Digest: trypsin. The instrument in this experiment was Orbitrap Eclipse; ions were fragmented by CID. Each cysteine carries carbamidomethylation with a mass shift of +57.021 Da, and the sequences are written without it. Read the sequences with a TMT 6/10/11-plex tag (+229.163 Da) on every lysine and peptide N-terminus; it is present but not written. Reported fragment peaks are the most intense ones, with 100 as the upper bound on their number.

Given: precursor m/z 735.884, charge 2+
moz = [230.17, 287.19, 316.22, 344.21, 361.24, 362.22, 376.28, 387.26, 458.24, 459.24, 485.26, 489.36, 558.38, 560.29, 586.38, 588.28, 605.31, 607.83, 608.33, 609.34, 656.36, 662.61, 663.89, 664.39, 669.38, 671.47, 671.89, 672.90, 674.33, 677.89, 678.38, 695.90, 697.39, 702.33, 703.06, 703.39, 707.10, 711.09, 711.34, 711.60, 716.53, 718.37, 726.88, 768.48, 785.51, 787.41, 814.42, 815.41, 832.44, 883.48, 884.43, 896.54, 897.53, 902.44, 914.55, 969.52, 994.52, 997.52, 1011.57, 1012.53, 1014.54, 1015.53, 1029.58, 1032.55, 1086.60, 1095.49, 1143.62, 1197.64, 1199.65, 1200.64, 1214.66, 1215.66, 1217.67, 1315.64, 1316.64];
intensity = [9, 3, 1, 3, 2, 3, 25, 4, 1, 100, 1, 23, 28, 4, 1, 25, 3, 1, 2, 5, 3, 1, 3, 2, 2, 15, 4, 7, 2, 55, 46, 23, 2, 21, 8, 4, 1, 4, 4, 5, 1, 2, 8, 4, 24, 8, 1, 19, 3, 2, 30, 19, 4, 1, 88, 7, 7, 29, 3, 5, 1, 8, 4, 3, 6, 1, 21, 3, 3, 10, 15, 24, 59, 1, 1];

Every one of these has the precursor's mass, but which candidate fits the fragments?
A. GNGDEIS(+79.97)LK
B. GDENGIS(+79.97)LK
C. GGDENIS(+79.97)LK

Select C (GGDENIS(+79.97)LK).

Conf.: near certain
Fragment assignments: 459.24 b3+, 914.55 y6-H3PO4+, 884.43 b7-H3PO4+, 997.52 b8-H3PO4+, 558.38 y3-H3PO4+, 376.28 y1+, 588.28 b4+, 785.51 y5-H3PO4+, 489.36 y2+, 702.33 b5+, 815.41 b6+, 671.47 y4-H3PO4+, 230.17 tag ion, 726.88 precursor-H2O++, 787.41 a6+, 994.52 y6-H2O+, 1086.60 y8-H3PO4+, 1012.53 y6+, 1029.58 y7-H3PO4+, 560.29 a4+, 656.36 y3+, 287.19 b1+, 344.21 b2+, 674.33 a5+, 883.48 y5+, 316.22 a2+, 1095.49 b8+